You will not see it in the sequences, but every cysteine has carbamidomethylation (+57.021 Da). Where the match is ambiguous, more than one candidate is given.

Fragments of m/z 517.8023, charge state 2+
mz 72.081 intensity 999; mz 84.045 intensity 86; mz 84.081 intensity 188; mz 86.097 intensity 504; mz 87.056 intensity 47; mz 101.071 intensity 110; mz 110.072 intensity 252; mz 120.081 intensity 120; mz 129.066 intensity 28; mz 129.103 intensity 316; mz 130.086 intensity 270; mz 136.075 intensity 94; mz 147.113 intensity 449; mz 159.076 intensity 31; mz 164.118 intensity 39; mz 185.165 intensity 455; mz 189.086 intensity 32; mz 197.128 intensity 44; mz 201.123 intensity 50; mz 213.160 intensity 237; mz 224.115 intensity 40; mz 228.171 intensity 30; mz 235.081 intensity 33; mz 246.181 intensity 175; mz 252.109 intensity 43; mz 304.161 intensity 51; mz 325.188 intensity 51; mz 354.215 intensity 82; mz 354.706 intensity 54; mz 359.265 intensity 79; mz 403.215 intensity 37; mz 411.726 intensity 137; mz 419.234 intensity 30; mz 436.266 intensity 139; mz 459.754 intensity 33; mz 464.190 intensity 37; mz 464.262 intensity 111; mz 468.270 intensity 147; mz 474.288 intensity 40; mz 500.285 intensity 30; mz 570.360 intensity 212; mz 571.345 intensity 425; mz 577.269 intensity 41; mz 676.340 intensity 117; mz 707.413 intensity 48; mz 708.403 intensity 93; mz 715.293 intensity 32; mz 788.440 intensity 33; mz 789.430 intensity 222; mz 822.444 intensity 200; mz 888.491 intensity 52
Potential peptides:
  VLNHPN(+0.98)IVK, 99%
PTMs: deamidation on N6; Theoretical neutral mass: 1033.5920 Da; Explained intensity: 82%; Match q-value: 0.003; Precursor neutral mass: 1033.590 Da; Residues the ladder does not order: none
Annotated peaks:
147.11,y1
246.18,y2
359.27,y3
474.29,y4
571.35,y5
708.40,y6
354.71,y6++
822.44,y7
411.73,y7++
468.27,y8++
213.16,b2
464.26,b4
676.34,b6
789.43,b7
888.49,b8
129.10,y1-H2O
130.09,y1-NH3
228.17,y2-H2O
403.22,y7-NH3++
459.75,y8-NH3++
185.17,a2
436.27,a4
224.12,int(NH-CO)
252.11,int(NH)
464.19,int(NHPN(+0.98))
72.08,immonium V
84.08,immonium K-NH3
86.10,immonium L/I
87.06,immonium N
110.07,immonium H

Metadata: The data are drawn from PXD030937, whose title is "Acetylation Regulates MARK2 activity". Sample source (organism): Homo sapiens. Sample details: strain: 293A; material: immunopurified MARK2 gel band from transfected cells; genotype: MARK2-K82R (kinase inactive) overexpression. The enzyme used for digestion was trypsin. Spectra were acquired by HCD fragmentation; the instrument was Q Exactive HF.